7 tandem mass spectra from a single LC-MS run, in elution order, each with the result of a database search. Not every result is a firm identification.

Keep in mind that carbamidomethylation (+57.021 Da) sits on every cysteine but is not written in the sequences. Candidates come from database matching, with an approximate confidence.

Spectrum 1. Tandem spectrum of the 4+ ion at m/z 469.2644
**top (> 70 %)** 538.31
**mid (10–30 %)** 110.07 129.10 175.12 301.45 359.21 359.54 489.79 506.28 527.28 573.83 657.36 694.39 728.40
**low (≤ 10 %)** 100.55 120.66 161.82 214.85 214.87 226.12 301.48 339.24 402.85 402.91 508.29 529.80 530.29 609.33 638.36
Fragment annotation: imm H 110.07; y(1) 175.12; int PQ 226.12; b(3) 339.24; y(9)(3+) 359.21; y(9)(3+) M+1 359.54; y(8)(2+) 489.79; y(9)-NH3(2+) 529.80; y(9)(2+) 538.31; y(10)(2+) 573.83; b(7) 657.36; y(6) 694.39; b(8) 728.40
Possible peptides: {"KPLSSSGAAPQRPIATHR": "90%"}
Source protein: Microtubule-associated protein RP/EB family member 1 (MAPRE1, A0A8D0SN16)
Precursor neutral mass: 1873.028 Da

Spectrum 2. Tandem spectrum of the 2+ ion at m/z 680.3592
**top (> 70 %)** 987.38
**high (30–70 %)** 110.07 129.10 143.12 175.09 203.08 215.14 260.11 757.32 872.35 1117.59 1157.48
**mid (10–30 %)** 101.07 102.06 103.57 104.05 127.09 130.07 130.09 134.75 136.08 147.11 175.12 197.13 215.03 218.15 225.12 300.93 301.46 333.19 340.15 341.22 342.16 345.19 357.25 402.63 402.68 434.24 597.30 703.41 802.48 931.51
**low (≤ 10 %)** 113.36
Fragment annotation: a(1) 102.06; y(1)-H2O 129.10; y(1)-NH3 130.09; y(1) 147.11; a(2) 215.14; y(2) 218.15; b(2)-H2O 225.12; b(3)-H2O 340.15; y(6) 703.41; y(7) 802.48; y(8) 931.51; y(10) 1117.59
Possible peptides: {"ELDAEVSRLEAK": "99%"}
Precursor neutral mass: 1358.704 Da

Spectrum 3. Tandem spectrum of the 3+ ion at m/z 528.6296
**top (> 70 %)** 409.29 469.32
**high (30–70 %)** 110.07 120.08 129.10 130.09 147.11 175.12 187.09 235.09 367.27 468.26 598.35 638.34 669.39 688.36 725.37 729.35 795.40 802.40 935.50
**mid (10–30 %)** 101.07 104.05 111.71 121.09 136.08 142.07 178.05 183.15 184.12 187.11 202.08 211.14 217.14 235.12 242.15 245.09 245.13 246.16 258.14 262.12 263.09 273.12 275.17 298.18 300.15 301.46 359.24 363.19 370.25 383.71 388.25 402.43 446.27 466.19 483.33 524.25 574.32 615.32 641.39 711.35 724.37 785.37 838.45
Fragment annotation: imm Q 101.07; y(1)-H2O 129.10; y(1)-NH3 130.09; y(1) 147.11; b(2)-NH3 211.14; int VAA 242.15; y(2)-NH3 258.14; y(2) 275.17; int AID 300.15; b(4) 370.25; y(3) 388.25; b(5) 483.33; y(5) 574.32; b(6) 598.35; b(7) 669.39; y(6) 688.36; y(7)-NH3 785.37; y(7) 802.40
Possible peptides: {"KVAAIDALNNGELQK": "99%"}
Source protein: Suppression of tumorigenicity 13 (Colon carcinoma) (Hsp70 interacting protein) (ST13, A0A0B8RVG5)
Precursor neutral mass: 1582.867 Da

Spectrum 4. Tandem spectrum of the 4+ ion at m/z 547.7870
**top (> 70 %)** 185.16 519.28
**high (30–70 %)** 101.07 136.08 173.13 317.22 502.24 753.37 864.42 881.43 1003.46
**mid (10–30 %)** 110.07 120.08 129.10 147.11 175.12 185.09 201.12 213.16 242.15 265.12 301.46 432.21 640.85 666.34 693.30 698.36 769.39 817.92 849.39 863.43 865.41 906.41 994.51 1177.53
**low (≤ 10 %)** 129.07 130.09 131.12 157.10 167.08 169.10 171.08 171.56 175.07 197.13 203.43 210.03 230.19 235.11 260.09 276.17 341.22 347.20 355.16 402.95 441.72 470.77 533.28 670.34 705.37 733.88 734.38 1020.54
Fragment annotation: a(2) 101.07; b(2) 129.07; y(1) 175.12; int DGS 260.09; int PAAD 355.16; y(8)(2+) 470.77; y(9)(2+) 519.28; y(12)(2+) 640.85; y(13)(2+) 698.36; y(14)(2+) 733.88; y(14)(2+) M+1 734.38; y(15)(2+) 769.39; y(16)(2+) 817.92; y(9)-NH3 1020.54
Possible peptides: {"GAQPSIPAADGSVPVVRPCPGR": "90%"}
Precursor neutral mass: 2187.119 Da
Apparently also in the isolation window: VLQSFSDGLK/2 at m/z 547.30, with y(1) 147.11; b(2) 213.16; y(3) 317.22; y(6) 666.34; y(7) 753.37; y(8) 881.43; y(9) 994.51

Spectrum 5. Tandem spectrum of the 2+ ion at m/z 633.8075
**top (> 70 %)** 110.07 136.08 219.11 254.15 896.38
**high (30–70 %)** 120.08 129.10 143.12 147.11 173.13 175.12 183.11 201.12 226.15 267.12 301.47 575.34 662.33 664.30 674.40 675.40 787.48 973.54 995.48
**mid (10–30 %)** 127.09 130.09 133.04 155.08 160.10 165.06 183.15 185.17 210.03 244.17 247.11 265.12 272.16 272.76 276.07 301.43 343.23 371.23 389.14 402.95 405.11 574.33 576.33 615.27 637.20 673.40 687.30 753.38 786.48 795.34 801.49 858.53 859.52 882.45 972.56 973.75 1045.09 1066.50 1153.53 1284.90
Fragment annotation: y(1)-H2O 129.10; y(1)-NH3 130.09; imm C(cam) 133.04; y(1) 147.11; a(2) 173.13; b(2)-H2O 183.11; b(2) 201.12; a(3) 244.17; b(3)-H2O 254.15; b(3) 272.16; a(4) 343.23; b(4) 371.23; int CDE 405.11; y(5) 664.30; y(6) 795.34; y(7) 896.38; y(9) 1066.50; y(10) 1153.53
Possible peptides: {"LSAVTMCDELK": "99%"}
Precursor neutral mass: 1265.600 Da

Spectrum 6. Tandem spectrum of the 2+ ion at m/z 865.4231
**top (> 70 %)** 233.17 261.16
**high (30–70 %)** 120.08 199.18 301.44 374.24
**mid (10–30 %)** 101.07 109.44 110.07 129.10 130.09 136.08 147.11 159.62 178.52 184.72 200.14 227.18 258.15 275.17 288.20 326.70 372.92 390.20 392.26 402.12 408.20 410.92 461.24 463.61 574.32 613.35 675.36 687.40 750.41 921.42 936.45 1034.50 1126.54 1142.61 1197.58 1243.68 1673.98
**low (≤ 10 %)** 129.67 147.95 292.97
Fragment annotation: imm F 120.08; imm Y 136.08; a(2) 233.17; b(2) 261.16; y(2) 288.20; int YLM 408.20; y(6) 675.36; y(8) 921.42; y(9) 1034.50; y(10) 1197.58
Possible peptides: {"LFSNAYLMDLGGCIR": "90%"}
Precursor neutral mass: 1728.832 Da

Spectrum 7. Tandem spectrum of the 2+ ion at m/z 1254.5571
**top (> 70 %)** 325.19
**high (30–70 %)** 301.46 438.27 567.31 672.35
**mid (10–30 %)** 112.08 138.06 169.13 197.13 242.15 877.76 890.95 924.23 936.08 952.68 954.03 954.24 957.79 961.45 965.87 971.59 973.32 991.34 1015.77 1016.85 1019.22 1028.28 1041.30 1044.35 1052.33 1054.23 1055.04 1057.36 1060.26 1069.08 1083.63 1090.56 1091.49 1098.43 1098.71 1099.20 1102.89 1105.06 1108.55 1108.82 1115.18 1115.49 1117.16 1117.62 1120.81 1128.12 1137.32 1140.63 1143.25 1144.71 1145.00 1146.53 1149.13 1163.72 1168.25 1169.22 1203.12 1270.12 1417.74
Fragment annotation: b(2) 242.15; y(6) 672.35
Possible peptides: {"LQDDNDQCLFCWQIPVQIES": "60%"}
Precursor neutral mass: 2507.100 Da

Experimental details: Derived from Sus scrofa domesticus. The peptides result from digestion with trypsin. The spectra come from Q Exactive HF, and fragmentation was by HCD.